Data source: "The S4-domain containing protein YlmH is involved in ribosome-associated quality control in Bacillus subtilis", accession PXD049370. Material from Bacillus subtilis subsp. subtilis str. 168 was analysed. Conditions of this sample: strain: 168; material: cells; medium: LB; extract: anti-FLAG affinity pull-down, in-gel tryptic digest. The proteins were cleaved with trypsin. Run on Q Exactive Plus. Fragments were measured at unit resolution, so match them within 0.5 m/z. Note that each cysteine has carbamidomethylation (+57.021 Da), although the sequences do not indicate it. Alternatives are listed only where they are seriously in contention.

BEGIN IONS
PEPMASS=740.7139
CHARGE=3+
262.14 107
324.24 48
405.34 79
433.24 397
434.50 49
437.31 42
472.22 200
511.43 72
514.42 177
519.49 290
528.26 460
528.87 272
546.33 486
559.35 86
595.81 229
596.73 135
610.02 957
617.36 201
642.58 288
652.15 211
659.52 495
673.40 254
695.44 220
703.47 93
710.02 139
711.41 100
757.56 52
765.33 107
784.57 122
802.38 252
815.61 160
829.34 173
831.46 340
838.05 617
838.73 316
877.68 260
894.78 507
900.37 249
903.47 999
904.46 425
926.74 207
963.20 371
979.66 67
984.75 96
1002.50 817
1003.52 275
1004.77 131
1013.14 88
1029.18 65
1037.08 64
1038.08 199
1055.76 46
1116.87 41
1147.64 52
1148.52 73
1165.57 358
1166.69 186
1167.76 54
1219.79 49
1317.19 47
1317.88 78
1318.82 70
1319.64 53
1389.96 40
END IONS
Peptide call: (+26)-LGVHIADVSHYVTENSPIDK, probability 85%
PTMs: an acetaldehyde adduct on the N-terminus
Mass error: -1.1 ppm
Matched intensity: 73%
Backbone bonds with an ion: 14 of 19
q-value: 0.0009
Stretches of unproven order: L1-V3, D7-V8, P17-I18, D19-K20
Fragment ions:
262.14,y2
472.22,y4
559.35,y5
673.40,y6
802.38,y7
903.47,y8
1002.50,y9
1165.57,y10
652.15,y11^2
695.44,y12^2
838.05,y15^2
894.78,y16^2
963.20,y17^2
642.58,y17^3
433.24,b4
546.33,b5
617.36,b6
528.26,b10^2
610.02,b11^2
1317.88,b12
659.52,b12^2
710.02,b13^2
1147.64,y10-H2O
1148.52,y10-NH3
519.49,b10-H2O^2
765.33,b14-H2O^2
405.34,a4
831.46,b8 or b15^2
904.46,y8 iso1
1003.52,y9 iso1
1166.69,y10 iso1
1318.82,b12 iso1